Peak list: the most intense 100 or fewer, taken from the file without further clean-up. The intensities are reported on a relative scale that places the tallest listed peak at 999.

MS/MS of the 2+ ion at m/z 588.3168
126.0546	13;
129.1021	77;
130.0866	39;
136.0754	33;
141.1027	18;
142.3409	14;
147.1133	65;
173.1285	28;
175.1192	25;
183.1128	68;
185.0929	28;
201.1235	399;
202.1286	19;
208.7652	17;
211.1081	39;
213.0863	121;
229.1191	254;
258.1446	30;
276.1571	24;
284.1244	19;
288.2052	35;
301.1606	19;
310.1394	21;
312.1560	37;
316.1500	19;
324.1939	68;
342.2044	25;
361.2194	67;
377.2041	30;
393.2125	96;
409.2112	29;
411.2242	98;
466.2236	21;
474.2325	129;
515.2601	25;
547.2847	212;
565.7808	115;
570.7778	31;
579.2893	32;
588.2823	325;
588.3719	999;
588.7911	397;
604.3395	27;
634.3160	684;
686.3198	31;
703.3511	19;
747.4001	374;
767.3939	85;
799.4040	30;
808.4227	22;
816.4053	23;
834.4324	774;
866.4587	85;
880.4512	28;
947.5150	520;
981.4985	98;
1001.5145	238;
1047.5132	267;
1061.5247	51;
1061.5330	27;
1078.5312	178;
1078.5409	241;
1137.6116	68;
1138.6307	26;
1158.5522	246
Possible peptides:
1. EVLSLSGEVSR - 99%
Molecular formula: C49H86N14O19 | Monoisotopic mass: 1174.6194 Da | Mass error: -0.3 ppm | Explained intensity: 47% | Cleavages seen: 7 of 10 | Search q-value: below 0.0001 | Protein match: Probable nucleoporin Nup58 isoform X1 (LOC113500020, A0A7E5W738) | Position in protein: 300-310 | Species: Trichoplusia ni | Neutral mass: 1174.619 Da
What each peak is: 834.4324 [y8], 634.3160 [y6], 947.5150 [y9], 201.1235 [a2], 747.4001 [y7], 229.1191 [b2], 1001.5145 [b10], 547.2847 [y5], 411.2242 [b4-H2O], 324.1939 [b3-H2O], 361.2194 [y3], 211.1081 [b2-H2O], 258.1446 [int(LSG)], 409.2112 [y8-NH3^2], 342.2044 [b3], 175.1192 [y1], 316.1500 [int(EVS)], 202.1286 [a2 isotope]

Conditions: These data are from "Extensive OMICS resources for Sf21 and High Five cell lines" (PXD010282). The study's record names Spodoptera frugiperda and Trichoplusia ni. Sample details: strain: High Five; material: cells; extract: tryptic peptides, high pH reversed-phase prefractionated; method: MaxQuant Andromeda peak list, HCD FTMS. Protease used: trypsin. Fragment m/z values are singly charged equivalents where a charge could be assigned, and as recorded otherwise.